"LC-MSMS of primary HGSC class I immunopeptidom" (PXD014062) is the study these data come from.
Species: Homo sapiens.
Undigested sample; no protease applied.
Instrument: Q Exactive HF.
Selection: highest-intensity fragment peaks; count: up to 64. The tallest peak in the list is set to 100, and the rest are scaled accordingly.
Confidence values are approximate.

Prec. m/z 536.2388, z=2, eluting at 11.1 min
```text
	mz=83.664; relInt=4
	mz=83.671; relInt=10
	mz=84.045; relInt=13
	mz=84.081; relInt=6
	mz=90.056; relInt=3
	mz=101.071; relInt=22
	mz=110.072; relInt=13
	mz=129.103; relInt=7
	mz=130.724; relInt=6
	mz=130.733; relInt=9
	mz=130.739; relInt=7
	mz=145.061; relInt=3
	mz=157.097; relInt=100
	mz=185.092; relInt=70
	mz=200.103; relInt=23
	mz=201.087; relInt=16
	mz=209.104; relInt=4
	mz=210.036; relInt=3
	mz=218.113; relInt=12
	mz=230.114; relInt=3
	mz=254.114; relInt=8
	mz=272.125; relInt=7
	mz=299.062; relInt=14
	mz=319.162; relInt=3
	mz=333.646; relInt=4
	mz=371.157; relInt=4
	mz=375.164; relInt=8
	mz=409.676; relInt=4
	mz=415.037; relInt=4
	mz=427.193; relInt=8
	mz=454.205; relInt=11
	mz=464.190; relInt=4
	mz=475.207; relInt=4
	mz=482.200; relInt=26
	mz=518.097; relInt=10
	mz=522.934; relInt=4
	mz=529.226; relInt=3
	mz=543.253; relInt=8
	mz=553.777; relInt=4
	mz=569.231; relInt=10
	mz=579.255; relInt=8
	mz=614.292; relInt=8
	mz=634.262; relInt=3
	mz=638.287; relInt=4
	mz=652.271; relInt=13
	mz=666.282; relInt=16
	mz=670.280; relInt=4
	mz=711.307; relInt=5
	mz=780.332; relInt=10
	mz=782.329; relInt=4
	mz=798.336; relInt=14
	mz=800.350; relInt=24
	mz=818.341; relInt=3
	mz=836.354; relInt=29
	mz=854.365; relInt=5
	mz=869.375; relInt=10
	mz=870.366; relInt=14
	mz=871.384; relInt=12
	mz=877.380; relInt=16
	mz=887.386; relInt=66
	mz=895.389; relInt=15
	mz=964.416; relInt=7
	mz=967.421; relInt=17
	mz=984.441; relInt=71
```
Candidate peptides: {"SPSGEAHSTQA": "high"}
Chemical formula: C42H66N14O19
Labelled peaks: 84.045 (immonium E-18), 90.056 (y1), 101.071 (immonium Q), 110.072 (immonium H), 145.061 (internal-SG), 157.097 (a2), 185.092 (b2), 200.103 (y2-18), 201.087 (y2-17), 209.104 (internal-AH), 218.113 (y2), 230.114 (internal-TQ), 254.114 (b3-18), 272.125 (b3), 319.162 (y3), 333.646 (b7^2+), 371.157 (internal-PSGE), 454.205 (internal-HSTQ), 529.226 (b6), 543.253 (y5), 579.255 (internal-PSGEAH), 614.292 (y6), 638.287 (a7), 666.282 (b7), 800.350 (y8), 836.354 (b9-18), 854.365 (b9), 869.375 (y9-18), 870.366 (y9-17), 887.386 (y9), 964.416 (b10-18), 967.421 (y10-17), 984.441 (y10)